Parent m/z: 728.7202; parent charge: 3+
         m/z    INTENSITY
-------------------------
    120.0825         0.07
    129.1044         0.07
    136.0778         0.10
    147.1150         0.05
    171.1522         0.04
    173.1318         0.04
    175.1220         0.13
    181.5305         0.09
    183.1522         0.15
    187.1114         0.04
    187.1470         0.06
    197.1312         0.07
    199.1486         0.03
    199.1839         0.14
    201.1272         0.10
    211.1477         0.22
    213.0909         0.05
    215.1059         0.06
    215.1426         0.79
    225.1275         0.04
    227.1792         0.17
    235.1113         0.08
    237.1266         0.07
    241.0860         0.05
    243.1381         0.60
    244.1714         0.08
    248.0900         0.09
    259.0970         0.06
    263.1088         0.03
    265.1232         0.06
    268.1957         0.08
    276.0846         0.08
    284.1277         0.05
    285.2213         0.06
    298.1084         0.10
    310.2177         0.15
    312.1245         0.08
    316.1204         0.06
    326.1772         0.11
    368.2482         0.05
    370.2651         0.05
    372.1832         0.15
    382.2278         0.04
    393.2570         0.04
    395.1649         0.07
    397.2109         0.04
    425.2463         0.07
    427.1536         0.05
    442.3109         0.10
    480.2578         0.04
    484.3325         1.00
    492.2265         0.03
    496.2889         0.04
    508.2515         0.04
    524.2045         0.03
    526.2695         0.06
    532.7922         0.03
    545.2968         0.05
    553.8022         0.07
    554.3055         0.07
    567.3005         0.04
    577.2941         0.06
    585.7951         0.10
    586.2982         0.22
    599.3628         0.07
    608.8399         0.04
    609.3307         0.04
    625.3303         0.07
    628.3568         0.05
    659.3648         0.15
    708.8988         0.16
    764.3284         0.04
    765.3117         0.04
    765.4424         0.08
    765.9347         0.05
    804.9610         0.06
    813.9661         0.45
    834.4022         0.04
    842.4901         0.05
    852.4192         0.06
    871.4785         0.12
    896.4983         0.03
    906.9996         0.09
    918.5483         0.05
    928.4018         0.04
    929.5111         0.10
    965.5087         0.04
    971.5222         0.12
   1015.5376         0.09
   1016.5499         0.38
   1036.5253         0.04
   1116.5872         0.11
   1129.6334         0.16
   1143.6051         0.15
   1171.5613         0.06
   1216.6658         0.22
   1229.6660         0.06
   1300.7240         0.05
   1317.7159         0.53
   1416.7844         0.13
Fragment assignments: 173.13 internal VT-CO, 175.12 y1, 183.15 internal PL-CO, 197.13 internal PV, 201.13 internal VT, 211.15 internal PL, 213.09 internal DP, 215.14 a2, 225.13 b2-H2O, 241.09 internal EE-H2O, 243.14 b2, 259.10 internal EE, 284.13 internal ADP, 298.11 internal EAD-H2O, 310.22 internal PLV, 316.12 internal EAD, 326.18 internal DPL, 372.18 b3, 397.21 internal ADPL, 425.25 internal DPLV, 484.33 y4, 599.36 y5, 608.84 y11^2, 659.36 y12^2, 708.90 y13^2, 765.44 y14^2, 804.96 y15-H2O^2, 813.97 y15^2, 842.49 y7, 871.48 y16^2, 907.00 y17^2, 929.51 y8, 971.52 y18^2, 1016.55 y9, 1129.63 y10, 1216.67 y11, 1317.72 y12, 1416.78 y13
Assignment: LEEADPLVTSLSSDKDPVLR
P(correct): 0.99
Mods: none
Mass error: +3.0 ppm
Backbone bonds with an ion: 15 of 19
Species: Drosophila melanogaster

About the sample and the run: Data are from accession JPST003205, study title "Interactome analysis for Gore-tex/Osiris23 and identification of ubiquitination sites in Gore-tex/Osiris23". Origin (species): Drosophila melanogaster. S2 cells transfected with HA- or Flag-tagged Gox; RIPA lysis; immunoprecipitation with antibody magnetic beads; digestion; nanoLC C18 with LTQ-Orbitrap Velos Pro (CID, experiment 1) or Orbitrap Eclipse with Aurora column (HCD, experiments 2-3), data-dependent. The sample: strain: Schneider 2 (S2) cells; material: cultured cells; medium: Sf-900II serum-free medium. The proteins had been digested by trypsin.